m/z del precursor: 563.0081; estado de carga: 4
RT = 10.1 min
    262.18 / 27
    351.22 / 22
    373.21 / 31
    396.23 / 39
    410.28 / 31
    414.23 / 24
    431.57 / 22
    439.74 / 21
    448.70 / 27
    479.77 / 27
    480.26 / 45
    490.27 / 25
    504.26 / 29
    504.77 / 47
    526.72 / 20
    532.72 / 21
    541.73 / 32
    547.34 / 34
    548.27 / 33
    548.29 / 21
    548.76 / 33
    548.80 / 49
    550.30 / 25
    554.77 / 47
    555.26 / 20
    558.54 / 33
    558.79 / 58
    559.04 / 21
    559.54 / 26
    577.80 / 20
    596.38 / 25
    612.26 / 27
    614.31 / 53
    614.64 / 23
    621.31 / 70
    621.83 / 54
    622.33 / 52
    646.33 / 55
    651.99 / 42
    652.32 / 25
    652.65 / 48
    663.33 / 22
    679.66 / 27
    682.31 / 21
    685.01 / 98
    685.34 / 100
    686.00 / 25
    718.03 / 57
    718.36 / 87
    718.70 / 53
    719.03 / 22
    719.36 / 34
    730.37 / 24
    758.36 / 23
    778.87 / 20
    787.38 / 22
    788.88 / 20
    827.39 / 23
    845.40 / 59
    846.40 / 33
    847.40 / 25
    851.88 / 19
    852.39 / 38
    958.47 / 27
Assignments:
ion	m/z
y2 +DK	262.18
y5 +TEE	621.31
y6 +H	758.36
y7 +S	845.40
y8 +L	958.47
y8 2+	479.77
y10 2+ +FH	621.83
y13 2+ +DSE	787.38
y14 2+ +E	851.88
y15 3+ +H	614.31
y16 3+ +N	652.32
y17 3+ +V	685.34
y18 3+ +V	718.36
b4	410.28
b5 +H	547.34
b7 2+ +ED	396.23
b8 2+ +S	439.74
b9 2+ +E	504.26
b10 2+ +F	577.80
b11 2+ +H	646.33
y7-H2O	827.39
prec-H2O 4+	558.79
y7 isotope	846.40
Call: PVVNHEDSEFHLSHTEEDK
Estimated confidence: near certain, 99%
Modified residues: none | Mass error: +0.0 ppm | Bonds covered: 15 of 18 | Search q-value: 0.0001 | Neutral mass: 2248.003 Da

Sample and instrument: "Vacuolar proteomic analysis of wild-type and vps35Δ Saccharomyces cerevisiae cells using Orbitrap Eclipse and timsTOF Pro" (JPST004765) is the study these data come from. Origin (species): Saccharomyces cerevisiae. Conditions of this sample: strain: BY4741; material: isolated vacuoles; genotype: vps35 deletion; time: stationary phase. Cleaved with trypsin. Fragment m/z values are accurate only to about 0.5.